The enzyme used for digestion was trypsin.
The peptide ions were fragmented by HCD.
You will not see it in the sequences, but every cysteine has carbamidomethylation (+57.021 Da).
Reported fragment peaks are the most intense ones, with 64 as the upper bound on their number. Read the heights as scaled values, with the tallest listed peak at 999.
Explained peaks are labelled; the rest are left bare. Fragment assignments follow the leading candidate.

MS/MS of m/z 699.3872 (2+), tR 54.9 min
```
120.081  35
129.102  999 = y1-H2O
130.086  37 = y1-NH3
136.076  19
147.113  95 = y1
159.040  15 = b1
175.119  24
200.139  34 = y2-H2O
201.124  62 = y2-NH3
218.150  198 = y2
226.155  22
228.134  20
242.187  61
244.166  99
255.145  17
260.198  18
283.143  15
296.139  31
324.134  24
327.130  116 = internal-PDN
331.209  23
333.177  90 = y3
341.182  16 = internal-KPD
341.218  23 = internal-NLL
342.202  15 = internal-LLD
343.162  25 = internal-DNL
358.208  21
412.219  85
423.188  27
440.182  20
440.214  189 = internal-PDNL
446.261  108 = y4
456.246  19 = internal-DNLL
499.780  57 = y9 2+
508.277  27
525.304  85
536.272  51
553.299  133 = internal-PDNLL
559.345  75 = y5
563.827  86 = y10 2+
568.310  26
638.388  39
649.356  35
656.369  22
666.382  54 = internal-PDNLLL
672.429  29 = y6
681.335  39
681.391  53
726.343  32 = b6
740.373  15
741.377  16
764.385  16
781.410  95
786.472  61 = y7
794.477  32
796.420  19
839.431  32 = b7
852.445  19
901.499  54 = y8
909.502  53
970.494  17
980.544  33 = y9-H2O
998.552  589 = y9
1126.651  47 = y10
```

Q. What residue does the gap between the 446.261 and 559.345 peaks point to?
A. Observed 113.084, residue mass 113.084, matched to leucine or isoleucine (L/I).

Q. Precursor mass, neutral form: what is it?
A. 1396.760 Da, which is the difference m/z − 1.00728 multiplied by 2.

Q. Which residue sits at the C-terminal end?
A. That is lysine (K).

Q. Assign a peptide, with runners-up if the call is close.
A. [+43.0058]-DIKPDNLLLDAK
Est. probability: 0.99
Close rivals: none close

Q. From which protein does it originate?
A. Serine/threonine-protein kinase 38-like (STK38L, Q9Y2H1), residues 213 to 224.

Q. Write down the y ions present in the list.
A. y1, y2, y3, y4, y5, y6, y7, y8, y9 and y10.